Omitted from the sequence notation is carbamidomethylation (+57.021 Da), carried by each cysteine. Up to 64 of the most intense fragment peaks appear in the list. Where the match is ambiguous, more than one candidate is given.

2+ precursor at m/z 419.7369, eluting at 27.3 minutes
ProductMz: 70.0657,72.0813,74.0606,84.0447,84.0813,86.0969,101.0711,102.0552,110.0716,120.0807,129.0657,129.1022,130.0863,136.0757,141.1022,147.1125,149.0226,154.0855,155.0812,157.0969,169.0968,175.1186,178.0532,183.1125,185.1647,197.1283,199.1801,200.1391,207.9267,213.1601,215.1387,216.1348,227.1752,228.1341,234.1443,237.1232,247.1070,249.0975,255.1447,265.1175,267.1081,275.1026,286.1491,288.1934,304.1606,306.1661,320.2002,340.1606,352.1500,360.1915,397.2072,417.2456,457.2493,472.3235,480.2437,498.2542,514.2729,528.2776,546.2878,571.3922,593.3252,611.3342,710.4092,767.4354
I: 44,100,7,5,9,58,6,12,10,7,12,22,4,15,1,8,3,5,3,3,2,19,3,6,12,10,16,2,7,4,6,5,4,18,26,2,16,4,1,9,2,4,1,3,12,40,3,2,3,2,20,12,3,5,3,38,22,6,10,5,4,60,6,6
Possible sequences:
- AGVITYSK (very strong)
Share of listed intensity explained: 63%
Protein match: FO synthase (fbiC, A0A9R0P3F5)
Organism: Amycolatopsis mediterranei
Precursor neutral mass: 837.459 Da
Order taken from the database: none
Fragment ions:
imm. V: 72.08
y(5): 611.33
imm. L/I: 86.10
y(4): 498.25
y(2): 234.14
y(1)-18: 129.10
y(3): 397.21
b(3): 228.13
internal-TY-18: 247.11
imm. Y: 136.08
internal-VI-28: 185.16
b(2): 129.07
internal-IT-18: 197.13
imm. K-17: 84.08
internal-TY: 265.12
y(1): 147.11
imm. T: 74.06
internal-IT: 215.14
a(2): 101.07
y(7): 767.44
y(6): 710.41
y(2)-18: 216.13
y(5)-18: 593.33
y(1)-17: 130.09
internal-VI: 213.16
internal-GV: 157.10
y(4)-18: 480.24
internal-TYS: 352.15
internal-TY-28: 237.12
a(3): 200.14

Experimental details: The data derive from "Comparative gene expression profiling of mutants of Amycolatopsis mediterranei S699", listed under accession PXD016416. Sample: Amycolatopsis mediterranei S699. Protease: trypsin. Acquired on Q Exactive.